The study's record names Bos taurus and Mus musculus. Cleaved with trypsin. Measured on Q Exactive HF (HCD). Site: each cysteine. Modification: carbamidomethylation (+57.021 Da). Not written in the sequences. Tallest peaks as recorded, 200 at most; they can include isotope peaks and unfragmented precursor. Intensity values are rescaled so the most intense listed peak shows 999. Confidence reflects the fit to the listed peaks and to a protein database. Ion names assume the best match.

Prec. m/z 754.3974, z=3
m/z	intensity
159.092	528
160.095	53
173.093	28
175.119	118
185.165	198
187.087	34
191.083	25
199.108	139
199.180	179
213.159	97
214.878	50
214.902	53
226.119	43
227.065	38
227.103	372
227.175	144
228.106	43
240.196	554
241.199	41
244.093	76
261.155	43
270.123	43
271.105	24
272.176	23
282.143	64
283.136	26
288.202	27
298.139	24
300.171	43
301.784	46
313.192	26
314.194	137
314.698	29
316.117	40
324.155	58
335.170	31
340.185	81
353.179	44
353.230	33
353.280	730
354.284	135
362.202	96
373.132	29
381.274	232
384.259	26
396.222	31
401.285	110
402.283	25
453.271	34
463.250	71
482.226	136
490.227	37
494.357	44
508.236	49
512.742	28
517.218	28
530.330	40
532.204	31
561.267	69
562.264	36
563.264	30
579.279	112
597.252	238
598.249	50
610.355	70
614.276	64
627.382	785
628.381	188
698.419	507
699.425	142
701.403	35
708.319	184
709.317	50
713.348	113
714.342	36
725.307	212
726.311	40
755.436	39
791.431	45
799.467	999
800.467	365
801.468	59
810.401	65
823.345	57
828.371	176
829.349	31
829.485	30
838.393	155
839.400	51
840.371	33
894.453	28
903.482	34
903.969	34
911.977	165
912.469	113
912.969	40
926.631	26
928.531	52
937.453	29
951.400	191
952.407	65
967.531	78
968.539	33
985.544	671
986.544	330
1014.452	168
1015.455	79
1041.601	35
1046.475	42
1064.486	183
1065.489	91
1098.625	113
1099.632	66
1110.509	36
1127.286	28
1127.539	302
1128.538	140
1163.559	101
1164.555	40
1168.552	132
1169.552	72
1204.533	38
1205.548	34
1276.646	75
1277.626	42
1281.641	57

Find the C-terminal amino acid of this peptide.
The residue is arginine (R).

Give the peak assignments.
y1 +R: 175.119
y2 +L: 288.202
y3 +L: 401.285
y4 +E: 530.330
y5 +P: 627.382
y5 2+: 314.194
y6 +A: 698.419
y7 +T: 799.467
y8 +W: 985.544
y9 +L: 1098.625
y16 2+: 911.977
b2 +VL: 213.159
b8: 791.431
b11 +EDQ: 1163.559
b12 +L: 1276.646
y3-NH3: 384.259
y5-NH3: 610.355
y8-H2O: 967.531
a2: 185.165
int TA: 173.093
int PE-CO: 199.108
int LL-CO: 199.180
int PE: 227.103
int LL: 227.175
int DQ: 244.093
int LW-CO: 272.176
int PPS: 282.143
int APE: 298.139
int LW: 300.171
int AED: 316.117
int PEP: 324.155
int LPE: 340.185
int PPSA: 353.179
int EDQ: 373.132
int PELL: 453.271
int PPSAE: 482.226
int PEPPS: 508.236
int PEPPSA: 579.279
int PPSAED: 597.252
W immonium: 159.092
W immonium isotope: 160.095
int PE isotope: 228.106
y5 2+ isotope: 314.698
y5 isotope: 628.381
y6 isotope: 699.425
y7 isotope: 800.467
y7 2nd isotope: 801.468
y8-H2O isotope: 968.539
y8 isotope: 986.544
y9 isotope: 1099.632
b11 isotope: 1164.555

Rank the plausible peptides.
VLPEPPSAEDQLWTAPELLR
How sure: 0.99